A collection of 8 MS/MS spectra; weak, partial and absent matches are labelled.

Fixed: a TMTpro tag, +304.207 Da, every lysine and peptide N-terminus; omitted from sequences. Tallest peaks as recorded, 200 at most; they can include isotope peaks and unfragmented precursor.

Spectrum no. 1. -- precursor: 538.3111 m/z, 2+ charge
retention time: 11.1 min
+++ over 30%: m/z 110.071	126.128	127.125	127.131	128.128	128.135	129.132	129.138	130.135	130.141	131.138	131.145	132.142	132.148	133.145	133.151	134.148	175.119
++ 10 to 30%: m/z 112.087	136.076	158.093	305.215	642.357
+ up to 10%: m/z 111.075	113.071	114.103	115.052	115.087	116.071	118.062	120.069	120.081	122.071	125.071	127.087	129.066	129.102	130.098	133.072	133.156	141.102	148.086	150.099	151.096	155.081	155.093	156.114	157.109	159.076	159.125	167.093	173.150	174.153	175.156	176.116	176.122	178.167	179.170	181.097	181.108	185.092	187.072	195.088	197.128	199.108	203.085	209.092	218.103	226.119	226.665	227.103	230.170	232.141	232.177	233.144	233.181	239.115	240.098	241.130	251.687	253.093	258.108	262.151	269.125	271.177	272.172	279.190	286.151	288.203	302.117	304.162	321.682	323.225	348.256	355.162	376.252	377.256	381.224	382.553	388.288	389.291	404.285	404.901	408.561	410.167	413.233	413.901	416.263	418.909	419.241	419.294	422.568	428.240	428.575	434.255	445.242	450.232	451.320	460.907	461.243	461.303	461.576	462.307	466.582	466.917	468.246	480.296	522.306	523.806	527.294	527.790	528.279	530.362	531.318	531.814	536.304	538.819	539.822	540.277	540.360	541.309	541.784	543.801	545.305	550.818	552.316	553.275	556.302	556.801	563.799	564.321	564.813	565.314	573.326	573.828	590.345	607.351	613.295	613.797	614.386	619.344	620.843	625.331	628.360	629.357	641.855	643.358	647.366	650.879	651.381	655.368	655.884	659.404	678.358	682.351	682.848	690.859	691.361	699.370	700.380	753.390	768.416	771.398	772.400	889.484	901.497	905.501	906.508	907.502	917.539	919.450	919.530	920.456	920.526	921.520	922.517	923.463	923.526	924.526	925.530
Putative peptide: unknown

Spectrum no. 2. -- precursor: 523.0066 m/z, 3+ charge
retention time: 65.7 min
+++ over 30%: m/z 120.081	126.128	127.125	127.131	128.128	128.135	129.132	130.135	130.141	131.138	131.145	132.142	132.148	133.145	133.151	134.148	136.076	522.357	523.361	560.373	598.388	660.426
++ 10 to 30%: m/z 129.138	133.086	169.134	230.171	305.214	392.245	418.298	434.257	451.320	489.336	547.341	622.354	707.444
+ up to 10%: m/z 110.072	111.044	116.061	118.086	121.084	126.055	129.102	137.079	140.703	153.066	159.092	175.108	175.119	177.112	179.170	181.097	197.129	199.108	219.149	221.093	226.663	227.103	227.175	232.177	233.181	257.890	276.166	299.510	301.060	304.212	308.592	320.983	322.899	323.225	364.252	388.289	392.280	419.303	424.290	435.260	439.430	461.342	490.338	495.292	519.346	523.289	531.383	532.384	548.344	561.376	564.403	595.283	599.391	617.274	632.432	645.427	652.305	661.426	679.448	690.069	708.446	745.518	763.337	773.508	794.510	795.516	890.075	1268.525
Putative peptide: EILIPVFK
Est. probability: 0.85
Competing matches: none close
Modifications: only the fixed ones
Explained intensity: 59%
Order not shown by the fragments: P5-V6
Fragment ions: 120.081 (F immonium), 121.084 (F immonium+i), 126.128 (reporter), 127.125 (reporter), 127.131 (reporter), 128.128 (reporter), 128.135 (reporter), 129.132 (reporter), 129.138 (reporter), 130.135 (reporter), 130.141 (reporter), 131.138 (reporter), 131.145 (reporter), 132.142 (reporter), 132.148 (reporter), 133.145 (reporter), 133.151 (reporter), 134.148 (reporter), 305.214 (cleaved tag), 434.257 (b1), 435.260 (b1+i), 451.320 (y1), 519.346 (a2), 547.341 (b2), 548.344 (b2+i), 598.388 (y2), 599.391 (y2+i), 632.432 (a3), 660.426 (b3), 661.426 (b3+i), 679.448 (y3-18), 745.518 (a4), 773.508 (b4), 794.510 (y4), 795.516 (y4+i)

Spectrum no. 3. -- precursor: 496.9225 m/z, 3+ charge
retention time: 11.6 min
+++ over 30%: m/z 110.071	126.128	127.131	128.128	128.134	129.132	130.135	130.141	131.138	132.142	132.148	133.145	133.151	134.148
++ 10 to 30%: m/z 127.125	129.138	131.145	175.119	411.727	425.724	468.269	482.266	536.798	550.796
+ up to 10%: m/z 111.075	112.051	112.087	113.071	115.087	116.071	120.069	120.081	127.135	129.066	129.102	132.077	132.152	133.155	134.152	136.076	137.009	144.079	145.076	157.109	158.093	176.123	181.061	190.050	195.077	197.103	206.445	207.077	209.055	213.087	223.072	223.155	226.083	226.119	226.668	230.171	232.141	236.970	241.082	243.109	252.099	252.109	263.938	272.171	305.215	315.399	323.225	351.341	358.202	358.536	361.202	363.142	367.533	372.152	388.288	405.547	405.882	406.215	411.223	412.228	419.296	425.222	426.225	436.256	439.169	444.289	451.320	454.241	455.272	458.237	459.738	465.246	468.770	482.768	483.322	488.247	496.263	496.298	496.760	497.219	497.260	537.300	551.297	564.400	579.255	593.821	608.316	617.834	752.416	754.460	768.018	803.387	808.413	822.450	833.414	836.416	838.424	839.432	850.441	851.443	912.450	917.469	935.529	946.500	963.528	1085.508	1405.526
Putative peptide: unidentified

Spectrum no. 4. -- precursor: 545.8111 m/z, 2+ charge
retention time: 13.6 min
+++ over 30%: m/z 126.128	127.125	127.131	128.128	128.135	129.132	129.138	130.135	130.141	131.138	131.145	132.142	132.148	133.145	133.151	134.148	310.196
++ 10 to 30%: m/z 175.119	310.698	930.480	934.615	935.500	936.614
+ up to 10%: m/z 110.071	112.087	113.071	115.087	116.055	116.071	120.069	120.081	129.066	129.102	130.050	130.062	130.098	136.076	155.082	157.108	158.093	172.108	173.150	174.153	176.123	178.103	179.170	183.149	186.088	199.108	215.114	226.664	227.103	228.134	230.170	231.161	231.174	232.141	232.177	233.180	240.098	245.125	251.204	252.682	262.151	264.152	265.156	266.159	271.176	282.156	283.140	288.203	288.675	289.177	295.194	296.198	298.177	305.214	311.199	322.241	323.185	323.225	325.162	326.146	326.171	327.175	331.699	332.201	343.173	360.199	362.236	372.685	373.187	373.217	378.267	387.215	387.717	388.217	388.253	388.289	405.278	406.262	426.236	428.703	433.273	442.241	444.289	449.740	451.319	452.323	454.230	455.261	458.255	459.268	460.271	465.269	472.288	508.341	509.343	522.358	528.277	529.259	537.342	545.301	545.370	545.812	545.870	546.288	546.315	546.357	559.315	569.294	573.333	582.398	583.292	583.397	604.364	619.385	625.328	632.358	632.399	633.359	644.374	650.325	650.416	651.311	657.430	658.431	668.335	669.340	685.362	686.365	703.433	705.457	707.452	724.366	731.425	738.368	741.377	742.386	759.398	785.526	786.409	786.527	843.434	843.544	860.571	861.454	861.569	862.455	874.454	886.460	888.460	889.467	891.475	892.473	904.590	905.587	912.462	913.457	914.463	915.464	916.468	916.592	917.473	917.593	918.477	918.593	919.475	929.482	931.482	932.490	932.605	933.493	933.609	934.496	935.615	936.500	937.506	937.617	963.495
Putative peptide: no reliable match

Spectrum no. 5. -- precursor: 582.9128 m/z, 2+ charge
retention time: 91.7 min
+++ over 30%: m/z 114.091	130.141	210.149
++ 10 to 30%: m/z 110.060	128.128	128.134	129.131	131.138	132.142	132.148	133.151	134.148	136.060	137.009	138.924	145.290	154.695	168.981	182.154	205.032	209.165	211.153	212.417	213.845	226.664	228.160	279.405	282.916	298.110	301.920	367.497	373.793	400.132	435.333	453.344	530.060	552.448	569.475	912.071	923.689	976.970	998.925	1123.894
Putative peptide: unidentified

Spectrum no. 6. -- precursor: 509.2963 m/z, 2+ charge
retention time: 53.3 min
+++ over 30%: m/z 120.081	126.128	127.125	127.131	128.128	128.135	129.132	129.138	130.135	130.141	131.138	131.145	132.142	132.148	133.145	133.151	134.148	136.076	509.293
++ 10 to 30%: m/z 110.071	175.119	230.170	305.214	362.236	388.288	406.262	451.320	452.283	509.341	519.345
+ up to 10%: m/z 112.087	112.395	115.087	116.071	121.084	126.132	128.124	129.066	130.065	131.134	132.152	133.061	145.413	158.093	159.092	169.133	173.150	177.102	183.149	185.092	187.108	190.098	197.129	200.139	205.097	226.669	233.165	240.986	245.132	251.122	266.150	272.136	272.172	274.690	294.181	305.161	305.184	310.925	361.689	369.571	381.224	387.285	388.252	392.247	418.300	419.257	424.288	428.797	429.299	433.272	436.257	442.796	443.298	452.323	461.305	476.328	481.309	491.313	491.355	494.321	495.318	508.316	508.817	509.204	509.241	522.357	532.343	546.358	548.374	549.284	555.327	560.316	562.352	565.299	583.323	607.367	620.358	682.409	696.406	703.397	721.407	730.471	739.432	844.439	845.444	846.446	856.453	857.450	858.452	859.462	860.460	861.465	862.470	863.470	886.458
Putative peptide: unknown

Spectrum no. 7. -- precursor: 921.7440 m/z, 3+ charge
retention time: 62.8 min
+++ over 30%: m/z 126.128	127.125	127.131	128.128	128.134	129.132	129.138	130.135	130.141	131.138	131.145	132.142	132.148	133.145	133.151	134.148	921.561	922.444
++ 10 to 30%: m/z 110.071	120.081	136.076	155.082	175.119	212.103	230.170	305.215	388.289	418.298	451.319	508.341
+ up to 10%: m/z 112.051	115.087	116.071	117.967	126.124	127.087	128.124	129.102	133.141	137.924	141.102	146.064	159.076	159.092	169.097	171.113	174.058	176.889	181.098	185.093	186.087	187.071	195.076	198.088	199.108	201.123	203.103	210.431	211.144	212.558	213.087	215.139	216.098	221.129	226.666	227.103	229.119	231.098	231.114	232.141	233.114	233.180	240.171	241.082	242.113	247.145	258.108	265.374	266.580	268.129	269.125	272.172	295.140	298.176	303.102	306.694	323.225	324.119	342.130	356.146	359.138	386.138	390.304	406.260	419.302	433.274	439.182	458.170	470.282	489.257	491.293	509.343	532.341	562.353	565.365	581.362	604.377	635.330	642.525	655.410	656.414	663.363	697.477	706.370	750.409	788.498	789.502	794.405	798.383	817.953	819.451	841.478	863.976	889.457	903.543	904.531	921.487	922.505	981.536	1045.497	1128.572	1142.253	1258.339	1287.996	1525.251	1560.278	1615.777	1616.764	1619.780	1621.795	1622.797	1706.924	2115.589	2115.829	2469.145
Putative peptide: unidentified

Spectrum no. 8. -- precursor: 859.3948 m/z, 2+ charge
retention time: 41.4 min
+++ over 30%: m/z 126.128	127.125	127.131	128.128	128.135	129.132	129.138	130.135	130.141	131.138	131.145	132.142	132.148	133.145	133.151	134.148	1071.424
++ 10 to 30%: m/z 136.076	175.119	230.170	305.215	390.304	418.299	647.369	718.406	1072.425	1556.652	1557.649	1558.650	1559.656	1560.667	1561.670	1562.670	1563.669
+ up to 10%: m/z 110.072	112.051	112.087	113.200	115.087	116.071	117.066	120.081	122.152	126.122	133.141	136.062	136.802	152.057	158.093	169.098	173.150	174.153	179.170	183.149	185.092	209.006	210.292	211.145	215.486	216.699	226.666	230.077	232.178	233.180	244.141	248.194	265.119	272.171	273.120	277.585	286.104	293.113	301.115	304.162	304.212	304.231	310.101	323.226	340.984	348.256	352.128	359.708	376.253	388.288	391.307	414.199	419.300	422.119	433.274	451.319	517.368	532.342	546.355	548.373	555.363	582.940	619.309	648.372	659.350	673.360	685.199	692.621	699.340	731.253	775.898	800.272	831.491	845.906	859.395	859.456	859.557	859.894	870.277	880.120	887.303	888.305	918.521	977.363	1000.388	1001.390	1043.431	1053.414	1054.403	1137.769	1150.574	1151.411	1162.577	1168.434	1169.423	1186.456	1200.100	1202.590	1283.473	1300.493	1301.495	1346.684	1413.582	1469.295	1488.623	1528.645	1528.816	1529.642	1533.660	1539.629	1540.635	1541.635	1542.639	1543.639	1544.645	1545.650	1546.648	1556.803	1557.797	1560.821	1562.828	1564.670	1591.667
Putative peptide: unknown

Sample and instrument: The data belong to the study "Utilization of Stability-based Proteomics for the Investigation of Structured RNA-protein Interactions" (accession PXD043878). Organism(s): Homo sapiens. Enzyme used for proteolysis: trypsin. Recorded with HCD fragmentation (instrument: Orbitrap Exploris 480).